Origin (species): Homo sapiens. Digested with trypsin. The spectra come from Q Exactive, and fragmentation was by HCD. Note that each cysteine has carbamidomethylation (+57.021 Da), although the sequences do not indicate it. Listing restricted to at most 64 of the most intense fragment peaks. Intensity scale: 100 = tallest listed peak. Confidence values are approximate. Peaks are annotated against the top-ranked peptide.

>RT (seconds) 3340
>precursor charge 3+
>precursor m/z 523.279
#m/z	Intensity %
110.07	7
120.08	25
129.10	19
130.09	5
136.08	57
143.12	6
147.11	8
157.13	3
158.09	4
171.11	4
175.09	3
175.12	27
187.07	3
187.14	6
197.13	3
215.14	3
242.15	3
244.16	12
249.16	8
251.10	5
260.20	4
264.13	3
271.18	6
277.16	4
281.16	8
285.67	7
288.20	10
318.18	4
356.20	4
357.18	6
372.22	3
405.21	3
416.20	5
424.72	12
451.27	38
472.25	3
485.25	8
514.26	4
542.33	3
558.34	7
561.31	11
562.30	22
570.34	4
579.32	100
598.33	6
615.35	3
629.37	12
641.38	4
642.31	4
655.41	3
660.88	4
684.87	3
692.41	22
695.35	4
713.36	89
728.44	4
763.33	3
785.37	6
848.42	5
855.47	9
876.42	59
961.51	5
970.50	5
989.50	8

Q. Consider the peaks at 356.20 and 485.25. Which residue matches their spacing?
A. That is a gap of 129.05, so it matches glutamate (E) (residue mass 129.04).

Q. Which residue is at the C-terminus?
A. That is arginine (R).

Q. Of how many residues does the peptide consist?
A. The peptide has 12 residues.

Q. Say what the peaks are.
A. 175.12 y1 | 288.20 y2 | 451.27 y3 | 579.32 y4 | 692.41 y5 | 855.47 y6 | 970.50 y7 | 684.87 y10(2+) | 356.20 b3 | 485.25 b4 | 598.33 b5 | 713.36 b6 | 357.18 b6(2+) | 876.42 b7 | 989.50 b8 | 158.09 y1-NH3 | 271.18 y2-NH3 | 561.31 y4-H2O | 562.30 y4-NH3 | 695.35 b6-H2O | 570.34 a5 | 848.42 a7 | 961.51 a8 | 242.15 int. IQ | 249.16 int. YI-CO | 277.16 int. YI | 405.21 int. YIQ | 514.26 int. REID | 136.08 Imm-Y

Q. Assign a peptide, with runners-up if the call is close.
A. AQREIDYIQYLR
Certainty: 99%

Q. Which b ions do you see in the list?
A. b3, b4, b5, b6, b7 and b8.

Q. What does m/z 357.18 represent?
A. The ion b6(2+) gives the peak at m/z 357.18; it corresponds to the first 6 residues (AQREID), charge 2+.

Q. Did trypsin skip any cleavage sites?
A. 1, after R3.